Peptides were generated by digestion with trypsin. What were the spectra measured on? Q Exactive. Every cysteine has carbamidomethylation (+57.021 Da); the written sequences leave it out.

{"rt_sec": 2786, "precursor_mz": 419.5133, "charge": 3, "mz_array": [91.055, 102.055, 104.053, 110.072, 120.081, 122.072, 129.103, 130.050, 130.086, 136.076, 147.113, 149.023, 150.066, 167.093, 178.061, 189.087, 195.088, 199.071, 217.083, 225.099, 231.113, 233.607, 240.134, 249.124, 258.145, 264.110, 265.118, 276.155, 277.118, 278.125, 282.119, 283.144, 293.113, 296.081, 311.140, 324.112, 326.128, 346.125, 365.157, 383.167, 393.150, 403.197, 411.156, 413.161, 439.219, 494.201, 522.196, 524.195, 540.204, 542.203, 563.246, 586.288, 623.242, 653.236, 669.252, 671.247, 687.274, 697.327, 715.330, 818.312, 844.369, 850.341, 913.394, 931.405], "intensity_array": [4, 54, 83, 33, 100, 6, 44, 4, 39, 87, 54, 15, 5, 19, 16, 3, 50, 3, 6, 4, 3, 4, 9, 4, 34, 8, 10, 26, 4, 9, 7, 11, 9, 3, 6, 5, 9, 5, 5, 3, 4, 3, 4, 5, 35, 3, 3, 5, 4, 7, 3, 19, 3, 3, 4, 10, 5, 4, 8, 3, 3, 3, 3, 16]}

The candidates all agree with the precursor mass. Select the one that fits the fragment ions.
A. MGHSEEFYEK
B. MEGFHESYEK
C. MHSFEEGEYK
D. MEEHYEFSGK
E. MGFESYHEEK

A; MGHSEEFYEK.

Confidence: 99%
Peak annotations: 120.081 -> immonium F; 136.076 -> immonium Y; 104.053 -> immonium M; 147.113 -> y1; 102.055 -> immonium E; 195.088 -> internal GH; 129.103 -> y1-H2O; 130.086 -> y1-NH3; 439.219 -> y3; 258.145 -> y2-H2O; 110.072 -> immonium H; 276.155 -> y2; 167.093 -> internal GH-CO; 586.288 -> y4; 931.405 -> y7; 265.118 -> internal YE-CO; 671.247 -> b6; 326.128 -> b3; 293.113 -> internal YE; 715.330 -> y5; 264.110 -> internal GHS-H2O; 282.119 -> internal GHS; 542.203 -> b5; 311.140 -> y7+++; 217.083 -> internal SE; 524.195 -> b5-H2O; 346.125 -> internal SEE; 413.161 -> b4; 225.099 -> internal HS; 277.118 -> internal EF; 249.124 -> internal EF-CO; 189.087 -> internal SE-CO; 818.312 -> b7; 199.071 -> internal SE-H2O; 844.369 -> y6; 563.246 -> y9++; 653.236 -> b6-H2O; 913.394 -> y7-H2O